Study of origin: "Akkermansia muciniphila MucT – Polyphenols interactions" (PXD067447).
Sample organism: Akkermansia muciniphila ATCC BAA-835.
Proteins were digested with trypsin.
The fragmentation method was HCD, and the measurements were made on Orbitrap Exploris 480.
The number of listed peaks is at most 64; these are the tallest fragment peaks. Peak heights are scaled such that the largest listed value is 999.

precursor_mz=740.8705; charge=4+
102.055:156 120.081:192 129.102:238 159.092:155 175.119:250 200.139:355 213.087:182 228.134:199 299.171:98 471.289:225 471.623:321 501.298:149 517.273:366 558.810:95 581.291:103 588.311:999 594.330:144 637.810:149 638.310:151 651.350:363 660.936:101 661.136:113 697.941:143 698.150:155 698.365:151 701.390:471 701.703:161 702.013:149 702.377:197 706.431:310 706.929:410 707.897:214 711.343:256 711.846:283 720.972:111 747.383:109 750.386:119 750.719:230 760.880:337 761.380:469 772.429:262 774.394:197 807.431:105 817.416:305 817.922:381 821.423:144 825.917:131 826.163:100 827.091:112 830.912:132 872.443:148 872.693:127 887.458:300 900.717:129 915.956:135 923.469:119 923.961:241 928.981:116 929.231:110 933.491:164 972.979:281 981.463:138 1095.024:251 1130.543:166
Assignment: NLAEAQKWYERAAELGNEDALANVER
Estimated confidence: good
Elemental formula: C127H198N38O44; Calculated mass: 2959.4424 Da; Precursor mass error: +3.5 ppm; Bonds covered: 11 of 25; From protein: Sel1 domain protein repeat-containing protein (Amuc_2163, B2UPU2); Species: Akkermansia muciniphila; Residues whose order the peaks leave open: N1-L2, E4-E14, L15-G16, N23-E25
Annotated peaks: y1 = 175.119, y4 = 517.273, y5 = 588.311, y6 = 701.390, y7 = 772.429, y8 = 887.458, y10 = 1130.543, b2 = 228.134, b3 = 299.171, b14^2 = 830.912, b16^2 = 915.956, b17^2 = 972.979, b19^2 = 1095.024, b8-18 = 923.469, a2 = 200.139, immonium E = 102.055, immonium W = 159.092